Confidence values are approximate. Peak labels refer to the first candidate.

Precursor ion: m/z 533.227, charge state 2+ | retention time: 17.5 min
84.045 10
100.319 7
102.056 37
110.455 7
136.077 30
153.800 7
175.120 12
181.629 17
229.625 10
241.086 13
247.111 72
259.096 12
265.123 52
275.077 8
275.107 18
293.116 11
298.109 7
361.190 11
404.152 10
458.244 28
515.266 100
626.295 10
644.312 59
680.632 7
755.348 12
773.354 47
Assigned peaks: 515.266 = y5, 644.312 = y6, 265.123 = a2, 773.354 = y7, 102.056 = a1, 136.077 = imm. Y, 458.244 = y4, 275.107 = b2-H2O, 241.086 = int EE-H2O, 259.096 = int EE, 175.120 = y1, 755.348 = y7-H2O, 361.190 = y3, 293.116 = b2, 84.045 = imm. E-H2O, 626.295 = y6-H2O, 404.152 = b3-H2O, 229.625 = y4++
Sequences that fit: {"EYEEGPGER": "near certain, 99%"}
Calculated monoisotopic mass: 1064.4411 Da; Backbone bonds with an ion: 6 of 8; Precursor neutral mass: 1064.439 Da

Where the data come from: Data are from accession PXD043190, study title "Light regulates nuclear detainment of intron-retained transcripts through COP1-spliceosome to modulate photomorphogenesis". The biological source of the sample is Arabidopsis thaliana. Sample details: genotype: DCS1 overexpression (YFP tag); treatment: immunoprecipitation bait DCS1 (YFP tag). Protease used: trypsin. These are HCD spectra acquired on Orbitrap Fusion.